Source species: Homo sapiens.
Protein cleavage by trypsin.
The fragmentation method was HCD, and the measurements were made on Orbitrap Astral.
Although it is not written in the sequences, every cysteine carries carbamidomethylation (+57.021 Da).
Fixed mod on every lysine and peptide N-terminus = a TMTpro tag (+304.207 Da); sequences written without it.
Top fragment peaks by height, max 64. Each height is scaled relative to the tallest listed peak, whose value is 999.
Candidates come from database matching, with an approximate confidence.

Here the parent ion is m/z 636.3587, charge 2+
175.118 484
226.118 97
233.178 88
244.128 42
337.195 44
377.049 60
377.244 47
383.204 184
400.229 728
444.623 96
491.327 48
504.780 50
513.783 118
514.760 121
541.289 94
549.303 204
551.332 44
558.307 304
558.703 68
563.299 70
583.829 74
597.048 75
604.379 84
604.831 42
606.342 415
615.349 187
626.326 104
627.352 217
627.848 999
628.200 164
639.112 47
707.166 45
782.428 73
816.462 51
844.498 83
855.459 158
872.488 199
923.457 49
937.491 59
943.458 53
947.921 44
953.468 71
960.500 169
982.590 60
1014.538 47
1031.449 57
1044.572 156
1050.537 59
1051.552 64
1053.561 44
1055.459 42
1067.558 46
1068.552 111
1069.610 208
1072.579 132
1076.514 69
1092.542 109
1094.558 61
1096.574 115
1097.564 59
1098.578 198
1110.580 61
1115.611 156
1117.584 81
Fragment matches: 175.118: y1 +R, 400.229: y4 +PGA, 626.326: y6 +PE, 782.428: y7 +R, 872.488: b5, 513.783: b7^2 +PG, 549.303: b8^2 +A, 383.204: y4-17, 855.459: b5-17, 504.780: b7-18^2, 844.498: a5, 627.352: p-18^2, 627.848: p-17^2, 226.118: internal-PGA
Best match: NARPEPGAR, secure
PTMs: only the fixed ones | Molecular formula: C47[13C]7H91N17[15N]2O16 | Mass error: -3.0 ppm | Share of listed intensity explained: 44% | Backbone bonds with an ion: 5 of 8 | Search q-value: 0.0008 | Taxon: Homo sapiens | Order taken from the database: N1-A2, P4-E5, P6-G7